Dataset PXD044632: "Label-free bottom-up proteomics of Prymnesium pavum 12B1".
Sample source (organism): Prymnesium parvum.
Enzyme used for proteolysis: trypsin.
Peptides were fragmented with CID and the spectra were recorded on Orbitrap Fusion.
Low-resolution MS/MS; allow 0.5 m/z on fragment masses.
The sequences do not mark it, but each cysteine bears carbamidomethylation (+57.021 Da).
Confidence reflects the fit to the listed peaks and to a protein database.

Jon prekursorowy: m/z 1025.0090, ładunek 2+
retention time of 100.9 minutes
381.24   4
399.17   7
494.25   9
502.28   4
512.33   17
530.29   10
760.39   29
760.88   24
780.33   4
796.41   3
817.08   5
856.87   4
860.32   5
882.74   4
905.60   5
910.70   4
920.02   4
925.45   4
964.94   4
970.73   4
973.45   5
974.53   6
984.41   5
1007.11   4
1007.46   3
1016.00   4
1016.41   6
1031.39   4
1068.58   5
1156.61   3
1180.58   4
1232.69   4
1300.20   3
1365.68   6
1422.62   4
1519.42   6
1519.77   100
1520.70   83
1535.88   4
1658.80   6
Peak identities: 905.60 [y8]; 1068.58 [y9 +Y]; 1365.68 [y12 +PEA]; 1422.62 [y13 +G]; 1519.77 [y14 +P]; 760.39 [y14^2]; 817.08 [y15^2 +L]; 530.29 [b5]; 1658.80 [b16]; 399.17 [b4-H2O]; 512.33 [b5-H2O]; 502.28 [a5]; 1016.00 [precursor-H2O^2]; 1520.70 [y14 iso1]
Candidate peptides: {"SIESLPGPEAYDTANIIMK": "secure"}
PTMs: none | Elemental formula: C90H145N21O31S | Monoisotopic mass: 2048.0136 Da | Precursor error: -5.0 ppm | Explained intensity: 68% | Cleavages seen: 7 of 18 | Observed mass: 2048.003 Da | Order not shown by the fragments: S1-S4, P8-A10, D12-I16, I17-K19